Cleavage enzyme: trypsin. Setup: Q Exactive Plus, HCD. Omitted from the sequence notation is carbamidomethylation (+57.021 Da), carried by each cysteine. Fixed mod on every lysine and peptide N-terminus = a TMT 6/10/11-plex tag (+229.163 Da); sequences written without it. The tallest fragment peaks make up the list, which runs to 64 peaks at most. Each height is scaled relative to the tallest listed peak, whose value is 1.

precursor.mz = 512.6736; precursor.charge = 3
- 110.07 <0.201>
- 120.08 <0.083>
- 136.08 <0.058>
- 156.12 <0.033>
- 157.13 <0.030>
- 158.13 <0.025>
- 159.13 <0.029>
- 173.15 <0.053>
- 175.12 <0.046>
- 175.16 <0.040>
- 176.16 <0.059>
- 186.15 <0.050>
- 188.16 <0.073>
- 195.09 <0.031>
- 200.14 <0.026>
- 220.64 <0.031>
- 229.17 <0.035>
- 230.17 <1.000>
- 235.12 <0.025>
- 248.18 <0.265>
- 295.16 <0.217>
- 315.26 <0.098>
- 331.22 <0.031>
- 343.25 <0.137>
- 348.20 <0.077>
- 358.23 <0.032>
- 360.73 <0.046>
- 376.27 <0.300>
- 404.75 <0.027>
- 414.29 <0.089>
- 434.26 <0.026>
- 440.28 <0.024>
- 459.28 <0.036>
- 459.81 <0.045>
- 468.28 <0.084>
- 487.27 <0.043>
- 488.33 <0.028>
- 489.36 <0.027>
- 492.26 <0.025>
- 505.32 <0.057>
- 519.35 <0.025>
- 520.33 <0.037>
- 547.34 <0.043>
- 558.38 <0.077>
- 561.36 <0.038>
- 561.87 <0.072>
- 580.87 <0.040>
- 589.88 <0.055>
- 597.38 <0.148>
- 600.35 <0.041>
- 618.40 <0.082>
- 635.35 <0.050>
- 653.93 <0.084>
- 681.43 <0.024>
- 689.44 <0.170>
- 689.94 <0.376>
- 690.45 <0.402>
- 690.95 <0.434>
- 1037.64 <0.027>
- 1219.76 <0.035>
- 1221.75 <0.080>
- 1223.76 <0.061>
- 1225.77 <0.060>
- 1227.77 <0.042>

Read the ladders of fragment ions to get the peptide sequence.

Neutral mass 1534.999 Da (precursor m/z 512.6736, 3+).

y ladder (C-terminus first), start = water + proton (19.018):
y1 376.27: +357.25 = K(+229.16)
y2 505.32: +129.05 = E
y3 618.40: +113.08 = L/I
From the last y ion to the whole peptide (MH+): 917.61 = a gap, not read here

From the N-terminus, the b series, with one proton (1.007) as its origin:
b1 343.25: +342.24 = L/I with the terminal +229.16
b2 414.29: +71.04 = A
b3 561.36: +147.07 = F

The complement of y 618.40 lies 357.25 from b 561.36: K(+229.16)

So the match is LAFKLEK, and its mass works out to 1535.006 Da. These steps cannot tell L from I.

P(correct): 0.99
Matched peaks: imm. F (120.08), tag ion (230.17), a1+ (315.26), b1+ (343.25), y1+ (376.27), b2+ (414.29), b4++ (459.81), y4++ (488.33), y2+ (505.32), b3+ (561.36), y5++ (561.87), b6++ (580.87), y6++ (597.38), y3+ (618.40)